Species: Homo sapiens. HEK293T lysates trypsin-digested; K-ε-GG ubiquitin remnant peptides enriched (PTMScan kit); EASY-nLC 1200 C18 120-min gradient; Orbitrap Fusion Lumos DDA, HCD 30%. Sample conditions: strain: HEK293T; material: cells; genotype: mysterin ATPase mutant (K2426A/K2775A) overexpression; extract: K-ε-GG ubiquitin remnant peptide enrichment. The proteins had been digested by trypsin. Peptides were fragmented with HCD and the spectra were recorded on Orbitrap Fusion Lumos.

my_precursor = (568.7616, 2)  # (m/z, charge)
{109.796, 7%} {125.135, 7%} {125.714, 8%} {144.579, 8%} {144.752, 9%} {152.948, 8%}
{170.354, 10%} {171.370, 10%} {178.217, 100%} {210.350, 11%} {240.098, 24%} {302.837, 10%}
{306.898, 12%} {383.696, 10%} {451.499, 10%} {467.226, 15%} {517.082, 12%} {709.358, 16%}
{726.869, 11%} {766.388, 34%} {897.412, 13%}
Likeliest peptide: [-17.0265]-QQMGK[+114.0429]EYR
Match confidence: very strong
Theoretical neutral mass: 1135.5080 Da
Error: +0.5 ppm
Bond coverage: 4 of 7
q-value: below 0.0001
From protein: 14-3-3 protein beta/alpha (YWHAB, P31946)
Species: Homo sapiens
Precursor neutral mass: 1135.509 Da
Residues whose order the peaks leave open: Q1-Q2, E6-R8
Annotation: 240.098 (b2); 383.696 (y5²⁺); 467.226 (y3); 709.358 (y4); 766.388 (y5)